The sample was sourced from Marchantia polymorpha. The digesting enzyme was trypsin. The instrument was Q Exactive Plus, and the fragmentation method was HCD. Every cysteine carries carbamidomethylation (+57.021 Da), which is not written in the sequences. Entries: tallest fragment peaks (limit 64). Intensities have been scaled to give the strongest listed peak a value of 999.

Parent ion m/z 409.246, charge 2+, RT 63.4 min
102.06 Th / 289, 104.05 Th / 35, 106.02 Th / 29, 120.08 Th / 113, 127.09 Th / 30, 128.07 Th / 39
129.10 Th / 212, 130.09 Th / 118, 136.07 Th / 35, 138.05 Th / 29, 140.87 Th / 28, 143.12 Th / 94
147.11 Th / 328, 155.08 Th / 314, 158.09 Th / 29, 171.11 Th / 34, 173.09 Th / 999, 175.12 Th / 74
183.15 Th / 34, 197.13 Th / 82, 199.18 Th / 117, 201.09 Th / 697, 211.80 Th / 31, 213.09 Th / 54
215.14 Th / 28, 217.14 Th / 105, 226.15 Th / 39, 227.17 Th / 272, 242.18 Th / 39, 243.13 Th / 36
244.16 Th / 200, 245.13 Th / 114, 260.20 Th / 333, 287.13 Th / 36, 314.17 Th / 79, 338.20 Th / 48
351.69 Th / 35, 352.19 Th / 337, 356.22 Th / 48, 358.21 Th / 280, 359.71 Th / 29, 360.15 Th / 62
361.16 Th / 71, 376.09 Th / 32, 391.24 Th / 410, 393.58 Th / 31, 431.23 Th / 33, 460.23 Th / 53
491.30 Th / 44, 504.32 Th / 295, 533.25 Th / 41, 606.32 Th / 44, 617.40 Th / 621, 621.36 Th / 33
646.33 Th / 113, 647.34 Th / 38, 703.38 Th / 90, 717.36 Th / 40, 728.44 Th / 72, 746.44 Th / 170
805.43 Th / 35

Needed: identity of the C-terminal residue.
Lysine [K].

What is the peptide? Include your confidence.
AELIMLK
Confidence in the match: very strong

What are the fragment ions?
147.11 -> y1+; 260.20 -> y2+; 391.24 -> y3+; 504.32 -> y4+; 617.40 -> y5+; 746.44 -> y6+; 201.09 -> b2+; 314.17 -> b3+; 129.10 -> y1-H2O+; 130.09 -> y1-NH3+; 242.18 -> y2-H2O+; 728.44 -> y6-H2O+; 173.09 -> a2+; 199.18 -> internal LI-CO; 215.14 -> internal EL-CO; 217.14 -> internal IM-CO; 227.17 -> internal LI; 243.13 -> internal EL; 245.13 -> internal IM; 338.20 -> internal ELI-H2O; 356.22 -> internal ELI; 358.21 -> internal LIM; 102.06 -> imm. E; 104.05 -> imm. M

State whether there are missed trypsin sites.
No site was missed.